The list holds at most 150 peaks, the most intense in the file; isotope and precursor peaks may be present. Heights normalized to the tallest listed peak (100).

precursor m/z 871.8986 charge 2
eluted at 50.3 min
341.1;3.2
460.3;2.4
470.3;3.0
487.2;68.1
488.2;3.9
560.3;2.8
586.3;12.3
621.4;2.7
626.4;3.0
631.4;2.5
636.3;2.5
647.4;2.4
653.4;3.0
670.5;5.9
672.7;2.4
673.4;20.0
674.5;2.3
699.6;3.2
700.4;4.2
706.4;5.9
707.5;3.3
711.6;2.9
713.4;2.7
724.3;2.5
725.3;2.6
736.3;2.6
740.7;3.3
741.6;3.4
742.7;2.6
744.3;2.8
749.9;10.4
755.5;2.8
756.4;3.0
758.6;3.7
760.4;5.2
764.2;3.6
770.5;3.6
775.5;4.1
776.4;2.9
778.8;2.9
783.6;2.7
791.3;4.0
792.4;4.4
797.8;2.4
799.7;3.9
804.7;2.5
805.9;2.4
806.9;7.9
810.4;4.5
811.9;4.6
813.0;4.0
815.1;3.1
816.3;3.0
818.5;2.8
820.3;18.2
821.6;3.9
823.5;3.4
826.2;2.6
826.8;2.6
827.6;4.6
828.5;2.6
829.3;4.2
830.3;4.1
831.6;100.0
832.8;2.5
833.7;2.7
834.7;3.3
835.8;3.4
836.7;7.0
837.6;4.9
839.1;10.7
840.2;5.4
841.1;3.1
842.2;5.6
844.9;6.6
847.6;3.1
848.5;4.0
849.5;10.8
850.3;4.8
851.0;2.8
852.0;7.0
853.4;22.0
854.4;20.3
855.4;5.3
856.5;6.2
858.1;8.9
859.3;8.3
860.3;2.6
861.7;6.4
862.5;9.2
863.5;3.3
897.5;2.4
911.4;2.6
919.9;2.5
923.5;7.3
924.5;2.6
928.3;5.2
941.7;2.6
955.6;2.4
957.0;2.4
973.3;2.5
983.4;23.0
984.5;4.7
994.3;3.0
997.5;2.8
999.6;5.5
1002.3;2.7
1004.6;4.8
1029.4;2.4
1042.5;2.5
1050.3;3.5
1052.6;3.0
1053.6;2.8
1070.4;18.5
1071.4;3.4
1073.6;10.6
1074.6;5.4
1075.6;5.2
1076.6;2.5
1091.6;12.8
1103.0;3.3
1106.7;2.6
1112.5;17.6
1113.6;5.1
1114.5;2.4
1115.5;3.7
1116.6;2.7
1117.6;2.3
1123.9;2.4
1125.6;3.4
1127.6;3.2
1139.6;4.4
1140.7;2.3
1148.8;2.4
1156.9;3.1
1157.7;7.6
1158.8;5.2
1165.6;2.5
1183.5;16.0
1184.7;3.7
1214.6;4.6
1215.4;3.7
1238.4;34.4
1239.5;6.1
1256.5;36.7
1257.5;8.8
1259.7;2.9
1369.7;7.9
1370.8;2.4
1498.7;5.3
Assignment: IMEGEAEYFSVPNEK (99%)
Chemical formula: C77H115N17O27S; Mass error: -2.4 ppm; Intensity explained: 35%; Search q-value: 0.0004; Order taken from the database: I1-M2, G4-E5, P12-K15
Ion assignments:
487.2 y4
488.2 y4 13C
560.3 b5
586.3 y5
673.4 y6
674.5 y6 13C
749.9 y13²⁺
760.4 b7
820.3 y7
983.4 y8
984.5 y8 13C
1070.4 b9
1071.4 b9 13C
1112.5 y9
1113.6 y9 13C
1183.5 y10
1184.7 y10 13C
1238.4 b11-H2O
1239.5 b11-H2O 13C
1256.5 b11
1257.5 b11 13C
1369.7 y12
1370.8 y12 13C
1498.7 y13

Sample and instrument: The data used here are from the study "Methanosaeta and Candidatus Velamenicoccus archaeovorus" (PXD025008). Sample details: run type: fraction series; organism: Methanosaeta and Candidatus Velamenicoccus archaeovorus (enrichment culture); material: cells; medium: methanogenic medium with limonene as carbon source; fraction: gel slice 10. enzyme=trypsin. MS2 spectra: CID, acquired on LTQ Orbitrap Velos. Fragment masses are of low resolution, good to about 0.5 m/z.